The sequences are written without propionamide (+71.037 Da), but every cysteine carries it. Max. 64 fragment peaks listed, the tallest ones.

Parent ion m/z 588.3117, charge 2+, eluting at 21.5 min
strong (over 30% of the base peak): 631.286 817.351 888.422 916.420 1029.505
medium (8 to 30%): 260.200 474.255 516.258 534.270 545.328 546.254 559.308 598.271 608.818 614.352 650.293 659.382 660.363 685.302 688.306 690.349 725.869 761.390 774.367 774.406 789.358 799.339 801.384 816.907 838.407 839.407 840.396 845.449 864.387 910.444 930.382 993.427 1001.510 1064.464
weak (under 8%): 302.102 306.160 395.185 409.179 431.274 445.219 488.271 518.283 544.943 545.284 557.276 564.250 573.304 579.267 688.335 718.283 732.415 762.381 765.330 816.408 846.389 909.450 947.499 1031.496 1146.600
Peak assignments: 260.200 y2+ +IK; 545.328 y5+ +GEV; 660.363 y6+ +D; 947.499 y8+ +MR; 474.255 y8++; 516.258 b4+; 631.286 b5+ +D; 688.306 b6+ +G; 817.351 b7+ +E; 409.179 b7++; 916.420 b8+ +V; 1029.505 b9+ +I; 799.339 b7-H2O+; 789.358 a7+; 888.422 a8+; 1001.510 a9+
Candidates, best first: {"VEMRDGEVIK": 0.99}
PTMs: none
Chemical formula: C49H86N14O17S
Precursor error: +6.2 ppm
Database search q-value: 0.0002
Source protein: Glial fibrillary acidic protein (GFAP, P14136)
Location: 413-422
Protein's organism: Homo sapiens
Termini: one end was not made by the enzyme
Order not fixed by the main ion series: V1-E2, M3-R4

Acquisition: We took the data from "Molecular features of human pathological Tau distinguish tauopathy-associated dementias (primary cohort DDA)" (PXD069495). Sample: Homo sapiens. The sample: material: cerebral cortex; clinical group: Alzheimer disease; extract: sarkosyl-insoluble fraction. Digestion enzyme: trypsin. Measured on timsTOF Pro.